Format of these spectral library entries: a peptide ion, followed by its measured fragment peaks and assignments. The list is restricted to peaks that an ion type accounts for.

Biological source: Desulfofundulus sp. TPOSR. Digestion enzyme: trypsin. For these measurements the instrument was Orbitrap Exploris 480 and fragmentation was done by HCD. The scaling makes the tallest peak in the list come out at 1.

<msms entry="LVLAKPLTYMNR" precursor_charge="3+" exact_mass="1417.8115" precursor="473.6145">
<Mz>104.0538 136.0774 175.1202 183.1501 185.1657 200.1402 211.1457 213.1609 215.1409 313.2253 420.2055 438.7230 447.7288 503.2668 511.7787 547.3038 583.2670 603.8393 653.3697 684.3172 797.3992 876.4555 877.4333 894.4554</Mz>
<ab>0.024 0.059 0.051 0.025 0.613 0.208 0.026 0.173 0.042 0.025 0.062 0.027 0.113 0.025 0.148 0.020 0.085 0.085 0.045 0.137 0.063 0.029 0.055 1.000</ab>
<ann>"imm(M)" "imm(Y)" "y1" "int(PL-CO)" "a2" "int(AK)" "int(PL)" "b2" "int(LT)" "int(LAK)" "y3" "y7-H2O++" "y7++" "y8-NH3++" "y8++" "y9++" "y4" "y10++" "y11++" "y5" "y6" "y7-H2O" "y7-NH3" "y7"</ann>
</msms>
Posterior probability: 99%